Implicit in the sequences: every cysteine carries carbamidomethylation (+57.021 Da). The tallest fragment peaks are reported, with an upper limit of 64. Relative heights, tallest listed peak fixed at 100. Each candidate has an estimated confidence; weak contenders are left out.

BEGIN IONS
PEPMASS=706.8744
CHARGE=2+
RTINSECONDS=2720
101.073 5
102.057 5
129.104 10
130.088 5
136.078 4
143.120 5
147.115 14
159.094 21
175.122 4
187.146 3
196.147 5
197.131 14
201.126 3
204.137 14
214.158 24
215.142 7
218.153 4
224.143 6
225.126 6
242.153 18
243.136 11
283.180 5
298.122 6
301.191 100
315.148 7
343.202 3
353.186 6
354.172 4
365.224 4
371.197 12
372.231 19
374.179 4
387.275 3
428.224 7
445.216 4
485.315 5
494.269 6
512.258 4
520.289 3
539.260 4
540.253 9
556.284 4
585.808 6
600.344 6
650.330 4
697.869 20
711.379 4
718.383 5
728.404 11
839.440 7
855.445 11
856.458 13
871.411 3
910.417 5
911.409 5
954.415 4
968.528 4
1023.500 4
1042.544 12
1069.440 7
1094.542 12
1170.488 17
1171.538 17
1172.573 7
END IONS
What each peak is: 147.12 y1 | 204.14 y2 | 301.19 y3 | 372.23 y4 | 485.32 y5 | 600.34 y6 | 728.40 y7 | 856.46 y8 | 1042.54 y9 | 242.15 b2 | 371.20 b3 | 129.10 y1-H2O | 130.09 y1-NH3 | 283.18 y3-H2O | 711.38 y7-NH3 | 839.44 y8-NH3 | 224.14 b2-H2O | 225.13 b2-NH3 | 353.19 b3-H2O | 354.17 b3-NH3 | 540.25 b4-NH3 | 910.42 b7-H2O | 911.41 b7-NH3 | 1023.50 b8-H2O | 1094.54 b9-H2O | 101.07 a1 | 214.16 a2 | 343.20 a3 | 697.87 precursor-H2O(2+) | 315.15 WQ internal | 102.06 immonium E | 159.09 immonium W
Candidates, best first:
1) QLEWQQDLAPGK [very high]
Modified residues: none; Theoretical neutral mass: 1411.7096 Da; Error: +17.4 ppm; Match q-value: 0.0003; Source protein: phosphatidylserine decarboxylase (psd, A0A1D2LQ04); Position in protein: 231-242; Protein's organism: Brochothrix thermosphacta; Measured neutral mass: 1411.734 Da
Probable second peptide in the scan: IEMALHDTDVLR, 2+, precursor 706.87. Ions: 175.12 y1 | 243.14 b2 | 374.18 b3 | 387.28 y3 | 445.22 b4 | 718.38 y6 | 855.45 y7 | 968.53 y8

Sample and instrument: The sample: material: bacterial cells; medium: meat simulation medium; time: exponential growth phase. Digest: trypsin. Spectra were recorded on Q Exactive HF-X using HCD fragmentation.